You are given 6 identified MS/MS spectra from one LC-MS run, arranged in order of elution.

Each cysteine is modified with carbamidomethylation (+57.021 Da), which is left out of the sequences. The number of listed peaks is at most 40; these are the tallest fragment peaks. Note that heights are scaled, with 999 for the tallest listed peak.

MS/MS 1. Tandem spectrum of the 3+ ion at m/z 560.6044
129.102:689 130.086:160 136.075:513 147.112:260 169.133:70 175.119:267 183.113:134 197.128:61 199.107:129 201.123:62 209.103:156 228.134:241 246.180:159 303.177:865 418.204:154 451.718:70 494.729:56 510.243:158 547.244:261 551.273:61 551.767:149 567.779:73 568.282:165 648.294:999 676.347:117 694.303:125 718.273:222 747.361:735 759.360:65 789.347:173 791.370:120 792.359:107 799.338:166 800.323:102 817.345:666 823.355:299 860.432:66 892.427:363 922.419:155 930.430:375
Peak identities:
648.294,y5+
303.177,y2+
747.361,y6+
817.345,b8+
136.075,immonium Y
930.430,b9+
175.119,y1+
547.244,y4+
718.273,b7+
789.347,a8+
799.338,b8-H2O+
418.204,y3+
183.113,internal VT-H2O
201.123,internal VT
Ranking:
* YGSGHTDVIVTEDQR isolated at M+3 (prob. 99%)
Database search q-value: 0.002

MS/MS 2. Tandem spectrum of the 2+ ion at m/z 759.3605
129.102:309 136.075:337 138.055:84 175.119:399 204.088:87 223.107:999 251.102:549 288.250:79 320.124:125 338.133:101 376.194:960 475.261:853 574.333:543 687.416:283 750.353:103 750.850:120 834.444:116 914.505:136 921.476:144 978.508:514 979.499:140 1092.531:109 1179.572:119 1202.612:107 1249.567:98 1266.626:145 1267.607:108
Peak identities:
223.107,a2+
376.194,y3+
475.261,y4+
251.102,b2+
574.333,y5+
978.508,y9+
175.119,y1+
136.075,immonium Y
687.416,y6+
1266.626,y12+
921.476,y8+
914.505,y9-CH4SO+
320.124,b3-H2O+
750.850,precursor-NH3++ isotope
1179.572,y11+
834.444,y7+
1092.531,y10+
1202.612,y12-CH4SO+
750.353,precursor-NH3++
338.133,b3+
1249.567,y12-NH3+
Ranking:
* SYSSNGSM[Oxidation]IVVSNR isolated at M+1 (prob. 99%)
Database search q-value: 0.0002

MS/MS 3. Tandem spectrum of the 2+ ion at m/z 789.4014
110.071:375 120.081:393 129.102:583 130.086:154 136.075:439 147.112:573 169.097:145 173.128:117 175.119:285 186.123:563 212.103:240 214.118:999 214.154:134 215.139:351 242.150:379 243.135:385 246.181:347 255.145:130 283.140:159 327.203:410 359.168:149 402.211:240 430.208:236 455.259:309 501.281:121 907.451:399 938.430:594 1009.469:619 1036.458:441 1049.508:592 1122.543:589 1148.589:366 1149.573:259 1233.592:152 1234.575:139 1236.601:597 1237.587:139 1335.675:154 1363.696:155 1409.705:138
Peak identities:
214.118,b2+
1009.469,y10+
938.430,y9+
1122.543,y11+
129.102,y1-H2O+
147.112,y1+
186.123,a2+
327.203,b3+
242.150,internal IQ
246.181,y2+
455.259,b4+
1363.696,y13+
130.086,y1-NH3+
1233.592,y12-NH3+
214.154,internal IQ-CO
Ranking:
* NVIQLASCGSDSVVK isolated at M+1 (prob. 99%)
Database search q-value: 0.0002

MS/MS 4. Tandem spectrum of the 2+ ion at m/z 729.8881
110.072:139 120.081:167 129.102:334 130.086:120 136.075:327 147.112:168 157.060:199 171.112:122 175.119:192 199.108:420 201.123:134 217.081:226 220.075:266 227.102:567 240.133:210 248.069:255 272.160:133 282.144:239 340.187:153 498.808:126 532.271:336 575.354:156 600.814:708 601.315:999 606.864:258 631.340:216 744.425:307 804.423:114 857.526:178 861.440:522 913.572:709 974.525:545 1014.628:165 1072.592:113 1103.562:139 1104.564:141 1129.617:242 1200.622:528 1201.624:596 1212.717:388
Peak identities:
601.315,y11++ isotope
600.814,y11++
1201.624,y11+ isotope
974.525,y9+
1200.622,y11+
861.440,y8+
240.133,b3-H2O+
175.119,y1+
575.354,y5+
340.187,internal PEL
1104.564,y10+ isotope
1103.562,y10+
804.423,y7+
Ranking:
* ASVPELGNDVTSLR isolated at M+1 (prob. 99%)
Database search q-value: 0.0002

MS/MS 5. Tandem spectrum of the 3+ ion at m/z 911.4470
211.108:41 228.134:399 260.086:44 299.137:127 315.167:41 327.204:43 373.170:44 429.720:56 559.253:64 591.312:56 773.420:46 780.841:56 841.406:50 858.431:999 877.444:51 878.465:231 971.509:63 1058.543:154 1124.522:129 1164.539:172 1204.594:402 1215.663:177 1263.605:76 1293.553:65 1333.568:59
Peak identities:
858.431,y8+
228.134,b2+
1058.543,y10+
971.509,y9+
780.841,b13++
429.720,y8++
841.406,y8-NH3+
327.204,b3+
315.167,internal QVS
211.108,b2-NH3+
Ranking:
* VQVSNIVHEM[Oxidation]EYDLSLPGNTQVDK isolated at M+1 (prob. 85%)
* VQVSN[Deamidated]IVHEM[Oxidation]EYDLSLPGNTQVDK (prob. 5%)
A deamidated peptide is hard to tell from a heavier isotope of the unmodified one.
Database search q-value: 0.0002

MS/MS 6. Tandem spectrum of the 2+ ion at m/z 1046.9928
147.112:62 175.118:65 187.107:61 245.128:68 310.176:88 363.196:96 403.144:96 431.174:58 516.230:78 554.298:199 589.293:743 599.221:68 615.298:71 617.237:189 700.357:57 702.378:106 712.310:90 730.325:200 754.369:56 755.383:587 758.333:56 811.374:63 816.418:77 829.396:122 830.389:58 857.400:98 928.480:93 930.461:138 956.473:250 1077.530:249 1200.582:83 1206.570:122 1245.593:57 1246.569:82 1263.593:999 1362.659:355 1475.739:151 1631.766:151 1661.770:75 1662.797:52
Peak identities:
1263.593,y11+
589.293,y5+
1362.659,y12+
1077.530,y9+
730.325,b7+
617.237,b6+
1475.739,y13+
930.461,y8+
1206.570,y10+
829.396,b8+
702.378,y6+
403.144,internal DTGE
363.196,y3+
712.310,b7-H2O+
1246.569,y11-NH3+
816.418,y7+
245.128,y2-NH3+
599.221,b6-H2O+
175.118,y1+
811.374,b8-H2O+
187.107,a2+
431.174,b4+
1245.593,y11-H2O+
Ranking:
* DVDTGELVGEFNNLPETSR isolated at M+1 (prob. 99%)
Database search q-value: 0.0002

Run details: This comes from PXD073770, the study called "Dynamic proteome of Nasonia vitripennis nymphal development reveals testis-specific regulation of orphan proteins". Species: Nasonia vitripennis. Proteolytic enzyme: trypsin. Acquired on Q Exactive HF.